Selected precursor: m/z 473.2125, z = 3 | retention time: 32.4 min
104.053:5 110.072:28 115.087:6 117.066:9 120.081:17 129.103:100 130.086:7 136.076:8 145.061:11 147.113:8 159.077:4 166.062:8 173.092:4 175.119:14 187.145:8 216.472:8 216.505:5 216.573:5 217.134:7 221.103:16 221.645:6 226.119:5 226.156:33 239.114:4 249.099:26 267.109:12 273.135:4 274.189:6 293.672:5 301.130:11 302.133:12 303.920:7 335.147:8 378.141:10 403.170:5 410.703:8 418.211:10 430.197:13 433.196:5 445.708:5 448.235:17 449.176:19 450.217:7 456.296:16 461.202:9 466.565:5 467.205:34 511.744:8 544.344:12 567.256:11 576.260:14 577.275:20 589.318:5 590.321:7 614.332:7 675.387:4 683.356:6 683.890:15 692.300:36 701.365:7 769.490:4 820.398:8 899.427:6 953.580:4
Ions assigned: 175.12 = y1 +R; 335.15 = y2 +C[Carbamidomethyl]; 448.24 = y3 +L; 577.28 = y4 +E; 692.30 = y5 +D; 820.40 = y6 +K; 410.70 = y6²⁺; 511.74 = y8²⁺ +AM; 576.26 = y9²⁺ +E; 430.20 = y10³⁺ +H; 267.11 = b2 +EH; 567.26 = y9-H2O²⁺; 249.10 = b2-H2O; 378.14 = b3-H2O; 449.18 = b4-H2O; 239.11 = a2; 467.21 = parent-H2O³⁺; 104.05 = immonium M; 110.07 = immonium H
Top candidate: EHEAMKDELC[Carbamidomethyl]R
Certainty: 99%
PTMs: carbamidomethylation on C10 | Formula: C56H92N18O21S2 | Precursor mass error: +2.2 ppm | Backbone bonds with an ion: 9 of 10 | Organism: Mus musculus | Neutral mass: 1416.616 Da | Order not fixed by the main ion series: A4-M5
Likely interfering peptide: SGPKPFSAPKPQTSPSPKPATKK, 5+, precursor 473.47. Ions: 145.06 = b2; 147.11 = y1; 544.34 = y5; 614.33 = b6; 701.37 = b7; 769.49 = y7; 953.58 = y9

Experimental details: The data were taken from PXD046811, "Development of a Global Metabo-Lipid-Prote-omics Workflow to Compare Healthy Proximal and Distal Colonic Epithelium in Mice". Species of origin: Mus musculus. Digestion: trypsin. Instrument: Q Exactive HF-X (fragmentation by HCD).